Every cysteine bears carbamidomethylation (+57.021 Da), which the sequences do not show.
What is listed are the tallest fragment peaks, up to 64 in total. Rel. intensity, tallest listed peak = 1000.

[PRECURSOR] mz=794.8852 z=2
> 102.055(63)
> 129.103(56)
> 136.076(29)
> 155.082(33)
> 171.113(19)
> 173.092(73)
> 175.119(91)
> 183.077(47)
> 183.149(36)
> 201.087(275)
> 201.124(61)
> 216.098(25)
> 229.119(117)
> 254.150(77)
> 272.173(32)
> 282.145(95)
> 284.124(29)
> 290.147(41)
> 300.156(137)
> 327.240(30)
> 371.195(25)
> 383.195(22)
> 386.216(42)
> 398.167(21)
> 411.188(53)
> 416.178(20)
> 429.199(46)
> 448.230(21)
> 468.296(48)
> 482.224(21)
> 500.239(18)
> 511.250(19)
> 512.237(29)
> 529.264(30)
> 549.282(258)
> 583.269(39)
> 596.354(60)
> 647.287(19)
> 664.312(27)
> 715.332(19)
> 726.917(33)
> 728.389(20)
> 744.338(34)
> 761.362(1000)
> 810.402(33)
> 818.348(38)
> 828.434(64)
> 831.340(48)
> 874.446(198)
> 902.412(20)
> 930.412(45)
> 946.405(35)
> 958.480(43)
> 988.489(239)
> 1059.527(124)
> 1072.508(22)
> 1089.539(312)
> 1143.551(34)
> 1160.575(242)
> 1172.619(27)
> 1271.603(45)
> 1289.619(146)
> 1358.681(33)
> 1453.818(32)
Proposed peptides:
#1 EAVEATNLPDTCIR	very strong, 99%
PTMs: only the fixed ones
Elemental formula: C65H109N19O25S
Bond coverage: 11 of 13
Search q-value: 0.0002
Observed mass: 1587.756 Da
Order not shown by the fragments: E1-A2, C12-I13
Annotation: 102.06 = a1, 171.11 = internal-AV, 173.09 = a2, 175.12 = y1, 183.08 = b2-H2O, 201.09 = b2, 201.12 = internal-VE-CO, 216.10 = internal-TN, 229.12 = internal-VE, 282.15 = b3-H2O, 300.16 = b3, 371.20 = internal-AVEA, 411.19 = b4-H2O, 416.18 = internal-EATN, 429.20 = b4, 448.23 = y3, 482.22 = b5-H2O, 500.24 = b5, 549.28 = y4, 583.27 = b6-H2O, 647.29 = y5-NH3, 664.31 = y5, 715.33 = b7, 744.34 = y6-NH3, 761.36 = y6, 810.40 = b8-H2O, 874.45 = y7, 988.49 = y8, 1072.51 = y9-NH3, 1089.54 = y9, 1143.55 = y10-NH3, 1160.58 = y10, 1271.60 = y11-H2O, 1289.62 = y11

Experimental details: Derived from Trypanosoma brucei. Sample details: material: cells; time: bloodstream form. The digestion used trypsin. Spectra from Q Exactive. Fragment peaks have been charge-reduced to 1+ wherever their charge could be determined.